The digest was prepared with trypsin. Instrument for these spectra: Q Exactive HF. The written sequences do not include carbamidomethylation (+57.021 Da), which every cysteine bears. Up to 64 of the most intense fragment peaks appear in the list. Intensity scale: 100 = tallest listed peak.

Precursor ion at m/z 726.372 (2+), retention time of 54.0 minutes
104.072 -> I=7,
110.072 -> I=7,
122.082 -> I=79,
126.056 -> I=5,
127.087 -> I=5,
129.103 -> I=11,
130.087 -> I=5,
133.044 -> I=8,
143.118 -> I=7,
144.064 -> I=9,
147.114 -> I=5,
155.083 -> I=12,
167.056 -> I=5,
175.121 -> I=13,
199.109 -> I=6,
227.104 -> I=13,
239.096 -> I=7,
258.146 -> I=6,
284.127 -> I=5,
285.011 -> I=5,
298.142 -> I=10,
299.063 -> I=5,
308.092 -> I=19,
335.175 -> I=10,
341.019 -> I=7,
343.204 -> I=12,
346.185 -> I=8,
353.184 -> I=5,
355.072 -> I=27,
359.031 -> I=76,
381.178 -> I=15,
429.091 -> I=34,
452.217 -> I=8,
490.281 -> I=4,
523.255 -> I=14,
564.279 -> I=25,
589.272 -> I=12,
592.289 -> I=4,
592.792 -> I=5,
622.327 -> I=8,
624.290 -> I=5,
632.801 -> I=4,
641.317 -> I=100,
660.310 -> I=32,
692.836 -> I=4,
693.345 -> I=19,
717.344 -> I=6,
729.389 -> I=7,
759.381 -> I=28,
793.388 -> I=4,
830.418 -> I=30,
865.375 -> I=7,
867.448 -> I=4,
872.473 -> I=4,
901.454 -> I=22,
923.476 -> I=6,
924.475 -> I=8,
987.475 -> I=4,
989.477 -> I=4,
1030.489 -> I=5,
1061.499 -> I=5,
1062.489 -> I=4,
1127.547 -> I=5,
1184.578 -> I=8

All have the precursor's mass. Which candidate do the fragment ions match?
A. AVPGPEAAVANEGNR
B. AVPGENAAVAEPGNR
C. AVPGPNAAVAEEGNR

The answer is A.

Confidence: 99%
Assigned peaks: 143.118 [a2], 175.121 [y1], 284.127 [internal GPE], 298.142 [internal PEA], 346.185 [y3], 381.178 [internal PGPE], 452.217 [internal PGPEA], 523.255 [internal PGPEAA], 564.279 [y11²⁺], 589.272 [y5], 592.792 [y12²⁺], 622.327 [b7], 632.801 [y13-NH3²⁺], 641.317 [y13²⁺], 660.310 [y6], 759.381 [y7], 830.418 [y8], 901.454 [y9], 1030.489 [y10], 1127.547 [y11], 1184.578 [y12]